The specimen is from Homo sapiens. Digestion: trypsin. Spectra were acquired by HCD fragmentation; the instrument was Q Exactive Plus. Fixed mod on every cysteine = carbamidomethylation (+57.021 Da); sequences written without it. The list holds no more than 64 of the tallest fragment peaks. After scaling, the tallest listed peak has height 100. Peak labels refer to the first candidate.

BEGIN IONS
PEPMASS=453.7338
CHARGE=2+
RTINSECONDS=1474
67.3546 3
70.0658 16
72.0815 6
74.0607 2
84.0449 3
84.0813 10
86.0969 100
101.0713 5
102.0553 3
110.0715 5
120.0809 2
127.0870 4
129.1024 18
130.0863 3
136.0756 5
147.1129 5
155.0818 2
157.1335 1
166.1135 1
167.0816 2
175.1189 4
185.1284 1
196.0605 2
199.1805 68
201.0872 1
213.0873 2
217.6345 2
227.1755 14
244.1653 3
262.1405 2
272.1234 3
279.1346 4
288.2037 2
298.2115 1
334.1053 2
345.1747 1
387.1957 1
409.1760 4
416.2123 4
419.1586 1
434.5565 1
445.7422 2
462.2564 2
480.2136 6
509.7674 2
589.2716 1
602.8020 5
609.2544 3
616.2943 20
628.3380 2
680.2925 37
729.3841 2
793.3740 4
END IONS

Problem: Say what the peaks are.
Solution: y1 +K (147.1129), y6 (680.2925), y7 +L (793.3740), b2 +LL (227.1755), y1-18 (129.1024), y1-17 (130.0863), a2 (199.1805), imm(E-18) (84.0449), imm(K-17) (84.0813), imm(L/I) (86.0969), imm(E) (102.0553)

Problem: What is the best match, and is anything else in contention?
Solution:
#1 LLMEEGSK 95%

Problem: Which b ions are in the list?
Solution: b2.

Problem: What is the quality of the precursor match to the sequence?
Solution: m/z calculated: 453.7337. Resulting error: +0.3 ppm.